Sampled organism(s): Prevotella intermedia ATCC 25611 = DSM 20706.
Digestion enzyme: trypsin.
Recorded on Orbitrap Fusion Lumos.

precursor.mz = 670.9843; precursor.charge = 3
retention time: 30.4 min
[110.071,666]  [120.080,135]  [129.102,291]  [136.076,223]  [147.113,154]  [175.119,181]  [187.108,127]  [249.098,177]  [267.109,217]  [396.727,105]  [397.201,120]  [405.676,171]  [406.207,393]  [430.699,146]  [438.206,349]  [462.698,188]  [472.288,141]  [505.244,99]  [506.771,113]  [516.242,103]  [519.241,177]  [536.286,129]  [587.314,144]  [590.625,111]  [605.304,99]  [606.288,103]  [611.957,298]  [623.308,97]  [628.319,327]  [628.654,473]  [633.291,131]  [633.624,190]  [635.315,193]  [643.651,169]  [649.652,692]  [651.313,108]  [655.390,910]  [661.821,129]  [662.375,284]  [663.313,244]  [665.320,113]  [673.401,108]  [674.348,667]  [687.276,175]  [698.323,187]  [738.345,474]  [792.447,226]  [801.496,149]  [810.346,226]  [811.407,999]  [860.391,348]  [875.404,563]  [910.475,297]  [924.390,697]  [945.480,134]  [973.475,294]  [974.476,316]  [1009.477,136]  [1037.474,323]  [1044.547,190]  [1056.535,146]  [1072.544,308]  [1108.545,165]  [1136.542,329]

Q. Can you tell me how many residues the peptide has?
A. The peptide is 16 residues long.

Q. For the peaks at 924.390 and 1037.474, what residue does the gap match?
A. The gap amounts to 113.084; the matching residue is leucine or isoleucine (L/I) at residue mass 113.084.

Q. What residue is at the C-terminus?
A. L/I = leucine or isoleucine.

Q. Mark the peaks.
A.
811.407 → y7-CH4SO
924.390 → b7
649.652 → parent-CH4SO^3
674.348 → y6-CH4SO
110.071 → imm(H)
875.404 → y7
738.345 → y6
406.207 → y7-CH4SO^2
438.206 → y7^2
860.391 → b7-CH4SO
1136.542 → b9
1037.474 → b8
974.476 → y8
1072.544 → b9-CH4SO
910.475 → y8-CH4SO
973.475 → b8-CH4SO
663.313 → b5
810.346 → b6
635.315 → a5
462.698 → b7^2
519.241 → b8^2
405.676 → b6^2
1108.545 → a9
587.314 → y5-CH4SO
472.288 → y4-CH4SO
1009.477 → a8
120.080 → imm(F)
536.286 → y4
651.313 → y5
516.242 → b4

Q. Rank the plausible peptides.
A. TREEFM[+15.9949]NLVHSDTM[+15.9949]RI
Est. probability: 0.99
Other possibilities: n/a

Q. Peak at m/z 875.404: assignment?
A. m/z 875.404 is due to y7, that is, the last 7 residues (HSDTMRI), charge 1+.

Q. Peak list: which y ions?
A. y4, y5, y6, y7 and y8.

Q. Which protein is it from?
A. GTP cyclohydrolase 1 (folE, A0A0T7ANB3), residues 182 to 197.

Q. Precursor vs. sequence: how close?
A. Theoretical m/z 670.9839; mass error +0.6 ppm.